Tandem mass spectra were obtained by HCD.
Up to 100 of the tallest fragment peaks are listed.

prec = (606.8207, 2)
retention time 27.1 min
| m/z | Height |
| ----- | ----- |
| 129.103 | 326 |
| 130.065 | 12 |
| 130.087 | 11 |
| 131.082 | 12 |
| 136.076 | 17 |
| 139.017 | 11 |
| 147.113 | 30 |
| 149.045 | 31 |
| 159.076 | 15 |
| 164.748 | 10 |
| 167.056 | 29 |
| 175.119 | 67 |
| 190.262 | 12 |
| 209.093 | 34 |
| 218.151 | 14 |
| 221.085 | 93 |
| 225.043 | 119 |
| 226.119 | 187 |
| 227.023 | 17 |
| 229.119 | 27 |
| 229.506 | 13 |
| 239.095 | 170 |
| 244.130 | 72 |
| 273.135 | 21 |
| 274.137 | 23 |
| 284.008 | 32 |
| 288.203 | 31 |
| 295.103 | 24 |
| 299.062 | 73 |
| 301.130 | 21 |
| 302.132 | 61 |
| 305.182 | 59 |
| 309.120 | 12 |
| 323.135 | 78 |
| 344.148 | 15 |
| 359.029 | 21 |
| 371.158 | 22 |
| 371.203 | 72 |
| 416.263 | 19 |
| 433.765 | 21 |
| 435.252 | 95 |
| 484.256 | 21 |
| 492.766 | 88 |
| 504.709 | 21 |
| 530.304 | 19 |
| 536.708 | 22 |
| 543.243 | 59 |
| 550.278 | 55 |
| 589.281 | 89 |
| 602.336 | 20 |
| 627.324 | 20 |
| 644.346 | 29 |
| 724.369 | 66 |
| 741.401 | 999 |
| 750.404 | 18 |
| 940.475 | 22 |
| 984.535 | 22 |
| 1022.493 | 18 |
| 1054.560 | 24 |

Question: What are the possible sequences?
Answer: IDDKPNNQIR
P(correct): 99%

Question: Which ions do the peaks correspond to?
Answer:
| m/z | ion |
|---|---|
| 741.40 | y6+ |
| 435.25 | y7++ |
| 492.77 | y8++ |
| 244.13 | internal DK |
| 371.20 | y6++ |
| 175.12 | y1+ |
| 724.37 | y6-NH3+ |
| 550.28 | y9++ |
| 288.20 | y2+ |
| 644.35 | y5+ |
| 229.12 | b2+ |
| 484.26 | y8-NH3++ |
| 627.32 | y5-NH3+ |
| 416.26 | y3+ |
| 530.30 | y4+ |
| 344.15 | b3+ |

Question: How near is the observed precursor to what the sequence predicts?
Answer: That is an error of +0.8 ppm, since the calculated m/z is 606.8202.

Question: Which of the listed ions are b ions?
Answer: b2 and b3.

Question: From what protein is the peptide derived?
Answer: Large ribosomal subunit protein mL65 (MRPS30, Q9NP92), residues 233 to 242.